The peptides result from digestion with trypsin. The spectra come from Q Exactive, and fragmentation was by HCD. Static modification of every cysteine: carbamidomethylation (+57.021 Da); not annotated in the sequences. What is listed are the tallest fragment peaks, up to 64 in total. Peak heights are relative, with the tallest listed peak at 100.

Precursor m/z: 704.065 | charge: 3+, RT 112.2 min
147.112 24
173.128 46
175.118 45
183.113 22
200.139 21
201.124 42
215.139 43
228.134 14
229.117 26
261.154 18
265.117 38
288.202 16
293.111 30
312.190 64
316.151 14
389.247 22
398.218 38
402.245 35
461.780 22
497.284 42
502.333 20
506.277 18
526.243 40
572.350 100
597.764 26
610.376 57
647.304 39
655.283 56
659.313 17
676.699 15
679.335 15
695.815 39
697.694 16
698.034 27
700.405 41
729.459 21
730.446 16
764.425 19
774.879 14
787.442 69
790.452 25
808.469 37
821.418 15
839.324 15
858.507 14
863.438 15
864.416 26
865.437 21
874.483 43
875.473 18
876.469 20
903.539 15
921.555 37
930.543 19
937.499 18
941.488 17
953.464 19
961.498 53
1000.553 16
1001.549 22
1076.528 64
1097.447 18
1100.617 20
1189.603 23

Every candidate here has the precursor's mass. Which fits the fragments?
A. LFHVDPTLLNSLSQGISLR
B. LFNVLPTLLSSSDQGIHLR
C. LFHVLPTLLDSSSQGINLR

C, peptide LFHVLPTLLDSSSQGINLR. For the b and y ions, the match counts are 4 for A, 2 for B and 15 for C.

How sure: fairly confident
Labelled peaks: y1 = 175.118; y2 = 288.202; y3 = 402.245; y5 = 572.350; y6 = 700.405; y7 = 787.442; y8 = 874.483; y9 = 961.498; y10 = 1076.528; y11 = 1189.603; b3 = 398.218; b4 = 497.284; b5 = 610.376; b7 = 808.469; b8 = 921.555; b7-H2O = 790.452; b8-H2O = 903.539; LPT internal = 312.190; LDS internal = 316.151